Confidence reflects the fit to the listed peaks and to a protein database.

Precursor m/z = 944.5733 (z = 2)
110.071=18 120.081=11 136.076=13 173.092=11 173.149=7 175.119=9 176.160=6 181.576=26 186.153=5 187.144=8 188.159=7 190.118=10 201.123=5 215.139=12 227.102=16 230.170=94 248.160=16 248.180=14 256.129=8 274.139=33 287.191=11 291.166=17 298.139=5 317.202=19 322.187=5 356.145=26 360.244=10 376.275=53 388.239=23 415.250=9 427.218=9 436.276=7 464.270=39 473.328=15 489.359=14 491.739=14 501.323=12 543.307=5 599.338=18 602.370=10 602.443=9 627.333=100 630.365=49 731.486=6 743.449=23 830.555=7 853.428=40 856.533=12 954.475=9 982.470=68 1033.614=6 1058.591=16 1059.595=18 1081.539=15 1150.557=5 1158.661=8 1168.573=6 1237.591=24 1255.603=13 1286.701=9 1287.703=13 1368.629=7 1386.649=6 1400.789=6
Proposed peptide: [TMT6plex]-GTIEILSDVQ[Deamidated]LIK[TMT6plex], 99%
Formula: C80[13C]8H152N16[15N]2O26
Mass error: -0.7 ppm
Backbone bonds with an ion: 11 of 12
Order not shown by the fragments: S7-D8
Peak assignments:
110.071=18 [n/a] 120.081=11 [n/a] 136.076=13 [n/a] 173.092=11 [n/a] 173.149=7 [n/a] 175.119=9 [n/a] 176.160=6 [n/a] 181.576=26 [n/a] 186.153=5 [n/a] 187.144=8 [n/a] 188.159=7 [n/a] 190.118=10 [n/a] 201.123=5 [n/a] 215.139=12 [n/a] 227.102=16 [n/a] 230.170=94 [intact tag] 248.160=16 [n/a] 248.180=14 [n/a] 256.129=8 [n/a] 274.139=33 [n/a] 287.191=11 [b1] 291.166=17 [n/a] 298.139=5 [n/a] 317.202=19 [n/a] 322.187=5 [n/a] 356.145=26 [n/a] 360.244=10 [a2] 376.275=53 [y1] 388.239=23 [b2] 415.250=9 [n/a] 427.218=9 [n/a] 436.276=7 [n/a] 464.270=39 [n/a] 473.328=15 [a3] 489.359=14 [y2] 491.739=14 [n/a] 501.323=12 [b3] 543.307=5 [n/a] 599.338=18 [n/a] 602.370=10 [a4] 602.443=9 [y3] 627.333=100 [n/a] 630.365=49 [b4] 731.486=6 [y4] 743.449=23 [b5] 830.555=7 [y5] 853.428=40 [n/a] 856.533=12 [b6] 954.475=9 [n/a] 982.470=68 [n/a] 1033.614=6 [n/a] 1058.591=16 [b8] 1059.595=18 [b8 13C] 1081.539=15 [n/a] 1150.557=5 [n/a] 1158.661=8 [n/a] 1168.573=6 [n/a] 1237.591=24 [n/a] 1255.603=13 [n/a] 1286.701=9 [b10] 1287.703=13 [b10 13C] 1368.629=7 [n/a] 1386.649=6 [n/a] 1400.789=6 [n/a]

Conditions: The biological source of the sample is Mus musculus. The sample: strain: C57BL/6J background; material: hippocampus; time: postnatal day 20; extract: total proteome (phospho-enrichment flow-through), high-pH reversed-phase fraction; tmt mix: 5 control and 5 Ndr1/2 double knockout hippocampi; fraction: high-pH fraction 4. The digest was prepared with trypsin. For these measurements the instrument was Orbitrap Eclipse and fragmentation was done by HCD.